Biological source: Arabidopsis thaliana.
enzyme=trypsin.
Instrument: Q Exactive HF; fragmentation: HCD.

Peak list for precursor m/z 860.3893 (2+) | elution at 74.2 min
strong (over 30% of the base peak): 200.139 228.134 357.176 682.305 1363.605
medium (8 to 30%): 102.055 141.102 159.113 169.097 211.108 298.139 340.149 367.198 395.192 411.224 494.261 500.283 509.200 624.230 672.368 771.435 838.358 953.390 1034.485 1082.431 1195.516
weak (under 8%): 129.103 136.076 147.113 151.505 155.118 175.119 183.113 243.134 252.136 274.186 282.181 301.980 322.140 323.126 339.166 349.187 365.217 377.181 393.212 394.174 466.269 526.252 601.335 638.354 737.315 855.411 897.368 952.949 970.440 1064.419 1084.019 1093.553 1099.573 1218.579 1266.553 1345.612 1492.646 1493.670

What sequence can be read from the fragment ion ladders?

The precursor ion at m/z 860.3893 carries charge 2+, so its neutral mass is 1718.764 Da.

Beginning at water plus a proton (19.018), read the y ions from the C-terminus:
y1 147.113: +128.095 = K
y3 394.174: +247.061 = possibly C(+57.02) + S
y4 509.200: +115.026 = D
y5 624.230: +115.030 = D
y6 737.315: +113.085 = L/I
y7 838.358: +101.043 = T
y8 953.390: +115.032 = D
y9 1082.431: +129.041 = E
y10 1195.516: +113.085 = L/I
y11 1266.553: +71.037 = A
y12 1363.605: +97.052 = P
y13 1492.646: +129.041 = E
Remainder from the last y ion to MH+: 227.13 = possibly A + R, or L/I + N, or Q + V

We read the b series from the N-terminus, starting from a proton (1.007):
b2 228.134: +227.127 = possibly A + R, or L/I + N, or Q + V
b3 357.176: +129.042 = E
b? 638.354: +281.178 = an unresolved gap

The steps fix [gap 227.127]EPALEDTLDD[gap 247.061]K, where a mass stands for residues that they leave open. Any L could be I.

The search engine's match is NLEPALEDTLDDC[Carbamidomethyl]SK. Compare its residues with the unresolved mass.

227.127 Da is NL, whose residues add up to 227.127.
247.061 Da is C[Carbamidomethyl]S, whose residues add up to 247.063.
Whole peptide: calculated 1718.767 Da, measured 1718.764.

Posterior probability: 0.99
Labelled peaks:
- y1, 147.11
- y3, 394.17
- y4, 509.20
- y5, 624.23
- y6, 737.32
- y7, 838.36
- y8, 953.39
- y9, 1082.43
- y10, 1195.52
- y11, 1266.55
- y12, 1363.61
- y12^2, 682.31
- y13, 1492.65
- b2, 228.13
- b3, 357.18
- b6, 638.35
- y1-H2O, 129.10
- y9-H2O, 1064.42
- b2-NH3, 211.11
- b3-H2O, 339.17
- b3-NH3, 340.15
- a2, 200.14
- internal PA-CO, 141.10
- internal PA, 169.10
- internal LE, 243.13
- internal PAL, 282.18
- internal EPA, 298.14
- internal LEPA, 411.22
- internal PALED, 526.25
- imm E, 102.06
Probable second peptide in the scan: EPSVVYFDEGDNKDNVVATPEVR (3+), giving y1 175.12, y2 274.19, y4 500.28, y6 672.37, y7 771.44, y10 1099.57